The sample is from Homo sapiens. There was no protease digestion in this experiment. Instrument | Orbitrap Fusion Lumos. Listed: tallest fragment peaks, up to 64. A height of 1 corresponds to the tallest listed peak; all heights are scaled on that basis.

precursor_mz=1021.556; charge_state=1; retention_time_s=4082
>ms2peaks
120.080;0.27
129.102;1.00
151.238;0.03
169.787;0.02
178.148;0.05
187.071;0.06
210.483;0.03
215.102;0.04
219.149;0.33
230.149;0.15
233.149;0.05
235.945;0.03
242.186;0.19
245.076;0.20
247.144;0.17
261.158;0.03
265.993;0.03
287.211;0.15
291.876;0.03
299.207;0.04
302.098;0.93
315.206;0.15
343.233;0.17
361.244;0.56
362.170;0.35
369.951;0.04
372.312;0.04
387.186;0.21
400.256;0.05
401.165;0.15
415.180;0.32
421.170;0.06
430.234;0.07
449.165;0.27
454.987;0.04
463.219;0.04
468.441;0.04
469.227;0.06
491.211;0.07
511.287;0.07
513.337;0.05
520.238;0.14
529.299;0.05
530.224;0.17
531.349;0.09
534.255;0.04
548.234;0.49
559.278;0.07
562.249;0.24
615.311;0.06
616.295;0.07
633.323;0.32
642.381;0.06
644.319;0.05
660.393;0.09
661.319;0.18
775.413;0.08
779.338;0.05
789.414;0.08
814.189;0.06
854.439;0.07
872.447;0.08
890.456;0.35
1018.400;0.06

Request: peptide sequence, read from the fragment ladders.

The precursor m/z of 1021.556 at charge 1+ translates to a neutral mass of 1020.549 Da.

y series (read from the C-terminus; start 19.018, water plus a proton):
y2 233.149: +214.131 = possibly L/I + T
y3 361.244: +128.095 = K
y5 531.349: +170.105 = possibly A + V, or G + L/I
y6 660.393: +129.044 = E
y7 775.413: +115.020 = D
From the final y ion to the whole peptide (MH+): 246.14 = possibly F + V

b series, reading in from the N-terminus, initial value a proton (1.007):
b2 247.144: +246.137 = possibly F + V
b3 362.170: +115.026 = D
b4 491.211: +129.041 = E
b5 548.234: +57.023 = G
b6 661.319: +113.085 = L/I
b7 789.414: +128.095 = K
b8 890.456: +101.042 = T
Delta (MH+ - H2O - last b): 113.09 = L/I

Partial sequence: [246.137 Da]DEGLKTL. Leu and Ile weigh the same, so both are written L.

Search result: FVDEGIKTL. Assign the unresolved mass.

FV weighs 246.137, for the gap of 246.137.
The peptide's calculated mass is 1020.549 Da.

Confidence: very high
Labelled peaks:
mz,ion
233.149,y2 +TL
361.244,y3 +K
531.349,y5 +GI
660.393,y6 +E
775.413,y7 +D
247.144,b2 +FV
362.170,b3 +D
491.211,b4 +E
548.234,b5 +G
661.319,b6 +I
789.414,b7 +K
890.456,b8 +T
343.233,y3-H2O
513.337,y5-H2O
642.381,y6-H2O
530.224,b5-H2O
872.447,b8-H2O
219.149,a2
463.219,a4
520.238,a5
633.323,a6
299.207,int. GIK
302.098,int. DEG
400.256,int. GIKT
401.165,int. VDEG
415.180,int. DEGI
120.080,F immonium